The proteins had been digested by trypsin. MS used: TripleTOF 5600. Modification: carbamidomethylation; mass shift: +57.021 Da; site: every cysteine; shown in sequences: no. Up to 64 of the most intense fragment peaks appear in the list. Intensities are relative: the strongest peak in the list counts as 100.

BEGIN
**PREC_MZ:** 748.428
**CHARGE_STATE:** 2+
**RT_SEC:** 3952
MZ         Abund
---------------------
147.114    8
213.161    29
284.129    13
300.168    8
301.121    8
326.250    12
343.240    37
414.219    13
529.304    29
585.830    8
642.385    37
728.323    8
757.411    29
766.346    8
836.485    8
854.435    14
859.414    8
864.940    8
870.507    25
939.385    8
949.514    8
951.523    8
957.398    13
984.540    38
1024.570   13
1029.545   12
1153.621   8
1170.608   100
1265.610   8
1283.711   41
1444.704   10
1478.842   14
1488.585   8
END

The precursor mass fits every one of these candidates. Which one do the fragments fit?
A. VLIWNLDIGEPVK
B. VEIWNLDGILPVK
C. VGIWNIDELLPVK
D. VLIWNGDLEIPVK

It's A: VLIWNLDIGEPVK.

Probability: 99%
Fragment matches: 147.11 is y1; 343.24 is y3; 529.30 is y5; 642.39 is y6; 757.41 is y7; 870.51 is y8; 984.54 is y9; 1170.61 is y10; 1283.71 is y11; 213.16 is b2; 326.25 is b3; 1024.57 is b9; 1153.62 is b10; 836.49 is b7-H2O; 284.13 is internal GEP; 414.22 is internal IWN